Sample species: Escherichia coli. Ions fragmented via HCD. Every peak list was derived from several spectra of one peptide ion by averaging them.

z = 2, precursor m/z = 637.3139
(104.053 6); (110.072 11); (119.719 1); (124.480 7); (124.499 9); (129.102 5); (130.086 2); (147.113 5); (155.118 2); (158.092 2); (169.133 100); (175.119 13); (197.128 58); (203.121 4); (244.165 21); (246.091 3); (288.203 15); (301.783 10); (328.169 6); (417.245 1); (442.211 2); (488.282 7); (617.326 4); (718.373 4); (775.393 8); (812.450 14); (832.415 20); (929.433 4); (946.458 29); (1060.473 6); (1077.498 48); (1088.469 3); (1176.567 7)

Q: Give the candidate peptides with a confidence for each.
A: PVMNGGTEAELR
Match confidence: confident

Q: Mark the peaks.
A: y1 = 175.12, y2 = 288.20, y3 = 417.25, y4 = 488.28, y5 = 617.33, y6 = 718.37, y7 = 775.39, y8 = 832.42, y9 = 946.46, y10 = 1077.50, y11 = 1176.57, b2 = 197.13, b3 = 328.17, b4 = 442.21, y1-NH3 = 158.09, y9-NH3 = 929.43, y10-NH3 = 1060.47, a2 = 169.13, int MN = 246.09, imm M = 104.05

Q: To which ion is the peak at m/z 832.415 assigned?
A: That's y8 at m/z 832.415, in other words the last 8 residues (GGTEAELR), charge 1+.

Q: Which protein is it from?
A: Valine--tRNA ligase (valS, P07118), residues 722 to 733.